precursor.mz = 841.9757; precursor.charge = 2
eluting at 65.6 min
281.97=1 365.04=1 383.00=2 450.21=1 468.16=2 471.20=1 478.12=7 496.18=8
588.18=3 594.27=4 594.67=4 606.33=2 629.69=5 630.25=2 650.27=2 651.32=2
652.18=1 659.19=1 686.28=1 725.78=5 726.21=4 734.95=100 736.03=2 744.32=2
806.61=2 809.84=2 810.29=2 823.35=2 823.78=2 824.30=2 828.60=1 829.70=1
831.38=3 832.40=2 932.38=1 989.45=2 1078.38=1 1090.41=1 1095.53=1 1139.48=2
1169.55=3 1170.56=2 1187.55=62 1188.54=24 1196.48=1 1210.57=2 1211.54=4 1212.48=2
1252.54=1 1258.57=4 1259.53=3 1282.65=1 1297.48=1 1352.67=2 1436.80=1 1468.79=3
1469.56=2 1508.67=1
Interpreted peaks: 588.18 y6; 744.32 y8; 831.38 y9; 1187.55 y13; 594.27 y13²⁺; 1258.57 y14; 629.69 y14²⁺; 1468.79 y16; 734.95 y16²⁺; 496.18 b5; 1095.53 b12; 1352.67 b15; 1169.55 y13-H2O; 725.78 y16-H2O²⁺; 478.12 b5-H2O; 468.16 a5; 824.30 a9; 832.40 y9 isotope; 1188.54 y13 isotope; 1259.53 y14 isotope
Ranked matches:
  TLPLAPTGTSGVSVAGVR [near certain, 99%]
PTMs: none; Chemical formula: C73H127N21O24; Calculated mass: 1681.9363 Da; Precursor error: +0.3 ppm; Protein match: Transglutaminase family protein (HLI17_04460, A0A7Y2R1D3); Position in protein: 992-1009

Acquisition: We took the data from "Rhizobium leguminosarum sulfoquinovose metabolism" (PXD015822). Material from Rhizobium cf. leguminosarum was analysed. Sample details: material: whole cell lysate; treatment: sulfoquinovose. The sample was digested using trypsin. The peptide ions were fragmented by CID; the mass spectrometer was LTQ Orbitrap Elite. The fragment scans are low resolution (about ±0.5 m/z).